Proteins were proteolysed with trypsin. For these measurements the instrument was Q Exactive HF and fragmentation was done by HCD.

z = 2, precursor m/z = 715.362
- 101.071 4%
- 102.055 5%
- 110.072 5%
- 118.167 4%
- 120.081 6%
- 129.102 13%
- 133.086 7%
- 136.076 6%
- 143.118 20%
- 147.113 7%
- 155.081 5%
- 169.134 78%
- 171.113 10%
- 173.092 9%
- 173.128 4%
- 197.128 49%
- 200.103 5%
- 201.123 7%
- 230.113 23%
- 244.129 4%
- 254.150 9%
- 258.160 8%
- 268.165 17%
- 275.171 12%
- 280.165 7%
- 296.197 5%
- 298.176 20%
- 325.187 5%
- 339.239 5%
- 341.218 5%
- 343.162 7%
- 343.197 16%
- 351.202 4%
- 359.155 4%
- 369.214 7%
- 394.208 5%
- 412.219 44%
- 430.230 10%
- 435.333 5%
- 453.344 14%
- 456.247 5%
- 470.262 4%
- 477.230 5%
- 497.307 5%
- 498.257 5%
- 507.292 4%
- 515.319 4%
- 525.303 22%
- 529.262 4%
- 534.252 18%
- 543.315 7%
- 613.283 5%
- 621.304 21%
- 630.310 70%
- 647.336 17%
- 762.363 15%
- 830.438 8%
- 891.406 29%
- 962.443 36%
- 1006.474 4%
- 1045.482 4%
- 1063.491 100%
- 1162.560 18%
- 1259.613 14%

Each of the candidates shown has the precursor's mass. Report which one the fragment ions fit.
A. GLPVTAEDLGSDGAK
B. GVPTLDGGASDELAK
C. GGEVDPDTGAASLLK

Answer: A, GLPVTAEDLGSDGAK. Matching b and y ions: 14 for A, 3 for B and 2 for C.

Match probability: 99%
Annotation: imm(E) (102.055), y1-H2O (129.102), a2 (143.118), y1 (147.113), int. TA-H2O (155.081), int. PV-CO (169.134), b2 (171.113), int. TA (173.092), int. PV (197.128), y2-NH3 (201.123), b3 (268.165), y3 (275.171), int. PVT-H2O (280.165), int. PVT (298.176), int. PVTA (369.214), y5 (477.230), int. PVTAE (498.257), y6 (534.252), int. PVTAED (613.283), y13-H2O(2+) (621.304), y13(2+) (630.310), y7 (647.336), y8 (762.363), y9 (891.406), y10 (962.443), y11-H2O (1045.482), y11 (1063.491), y12 (1162.560), y13 (1259.613)